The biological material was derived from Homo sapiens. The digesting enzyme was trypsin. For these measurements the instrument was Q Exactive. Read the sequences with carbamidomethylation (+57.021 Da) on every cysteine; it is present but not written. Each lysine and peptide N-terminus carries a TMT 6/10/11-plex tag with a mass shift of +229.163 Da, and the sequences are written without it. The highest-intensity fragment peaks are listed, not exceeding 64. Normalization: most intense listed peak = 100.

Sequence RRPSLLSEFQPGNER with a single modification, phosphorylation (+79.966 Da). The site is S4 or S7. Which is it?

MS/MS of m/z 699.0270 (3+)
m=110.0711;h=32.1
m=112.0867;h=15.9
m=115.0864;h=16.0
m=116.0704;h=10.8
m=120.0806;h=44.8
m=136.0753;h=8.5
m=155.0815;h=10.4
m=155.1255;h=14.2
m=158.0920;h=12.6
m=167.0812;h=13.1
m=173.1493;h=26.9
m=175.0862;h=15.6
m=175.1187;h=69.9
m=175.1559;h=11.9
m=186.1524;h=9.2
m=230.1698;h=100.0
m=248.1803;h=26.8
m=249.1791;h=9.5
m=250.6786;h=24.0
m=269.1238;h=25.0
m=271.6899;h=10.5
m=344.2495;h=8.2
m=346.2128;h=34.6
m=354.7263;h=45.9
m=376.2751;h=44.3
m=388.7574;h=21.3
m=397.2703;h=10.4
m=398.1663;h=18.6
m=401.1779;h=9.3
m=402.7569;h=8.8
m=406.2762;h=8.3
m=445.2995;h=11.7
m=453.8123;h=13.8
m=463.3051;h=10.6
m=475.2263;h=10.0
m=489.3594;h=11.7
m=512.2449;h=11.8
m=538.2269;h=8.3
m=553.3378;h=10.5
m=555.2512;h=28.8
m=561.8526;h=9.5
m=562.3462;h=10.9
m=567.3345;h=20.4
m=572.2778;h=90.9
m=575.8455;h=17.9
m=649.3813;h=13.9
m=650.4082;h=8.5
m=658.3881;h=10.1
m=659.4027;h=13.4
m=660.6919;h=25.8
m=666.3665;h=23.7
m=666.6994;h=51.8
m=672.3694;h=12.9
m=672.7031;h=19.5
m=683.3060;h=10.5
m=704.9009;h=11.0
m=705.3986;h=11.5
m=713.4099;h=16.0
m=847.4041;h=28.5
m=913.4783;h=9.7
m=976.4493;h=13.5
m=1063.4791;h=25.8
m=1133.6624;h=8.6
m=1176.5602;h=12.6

Site: S4. Peptide: RRPS[+79.9663]LLSEFQPGNER. Placement on S4 fits y9 at 1063.4791 and y10 at 1176.5602; placement on S7 does not.

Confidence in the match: confident
Fragment matches: y1 at 175.1187; y4 at 475.2263; y5 at 572.2778; y7 at 847.4041; y8 at 976.4493; y9 at 1063.4791; y10 at 1176.5602; b2++ at 271.6899; y1-NH3 at 158.0920; y3-NH3 at 401.1779; y5-NH3 at 555.2512; y6-NH3 at 683.3060; b4-H3PO4++ at 354.7263; b8-H3PO4++ at 575.8455; b9-H3PO4++ at 649.3813; b10-H3PO4++ at 713.4099; precursor-H3PO4+++ at 666.3665; int(PGN) at 269.1238; int(PGNE) at 398.1663; Imm-R-NH3 at 112.0867; Imm-F at 120.0806; tag ion at 230.1698; precursor-H3PO4+++ isotope at 666.6994